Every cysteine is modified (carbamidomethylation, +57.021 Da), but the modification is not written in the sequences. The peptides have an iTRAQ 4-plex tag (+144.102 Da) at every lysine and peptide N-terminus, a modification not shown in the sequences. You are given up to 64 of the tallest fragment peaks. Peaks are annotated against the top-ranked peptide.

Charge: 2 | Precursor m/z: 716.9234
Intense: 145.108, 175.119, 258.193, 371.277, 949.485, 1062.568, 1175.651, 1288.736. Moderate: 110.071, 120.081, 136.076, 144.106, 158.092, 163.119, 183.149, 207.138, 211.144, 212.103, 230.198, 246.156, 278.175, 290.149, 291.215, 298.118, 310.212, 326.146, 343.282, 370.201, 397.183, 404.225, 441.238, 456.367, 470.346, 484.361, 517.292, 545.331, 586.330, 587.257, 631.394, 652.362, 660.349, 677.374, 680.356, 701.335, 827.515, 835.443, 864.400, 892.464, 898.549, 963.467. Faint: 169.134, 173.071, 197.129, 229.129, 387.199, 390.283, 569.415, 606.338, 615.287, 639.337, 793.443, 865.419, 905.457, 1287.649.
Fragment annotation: Y immonium (136.08), tag ion (145.11), y1-17 (158.09), y1 (175.12), a1 (230.20), b1 (258.19), a2 (343.28), b2 (371.28), y3-17 (387.20), y3 (404.23), a3 (456.37), b3 (484.36), y7 (949.49), y8 (1062.57), y9 (1175.65)
Interpretation: LLIVYPWTQR
Reliability: highly likely
Alternatives: none
Molecular formula: C67[13C]3H109N16[15N]O15 | Monoisotopic mass: 1431.8360 Da | Error: -2.6 ppm | Bond coverage: 5 of 9 | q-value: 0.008 | Neutral mass: 1431.832 Da

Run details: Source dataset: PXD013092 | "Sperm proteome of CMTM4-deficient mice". The sample under study is from Mus musculus. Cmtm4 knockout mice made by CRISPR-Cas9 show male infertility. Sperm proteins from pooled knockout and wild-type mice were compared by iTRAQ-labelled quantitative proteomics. Conditions of this sample: material: sperm; itraq mix: Cmtm4 knockout and wild type. Peptides were produced with trypsin as the protease. MS instrument: Q Exactive.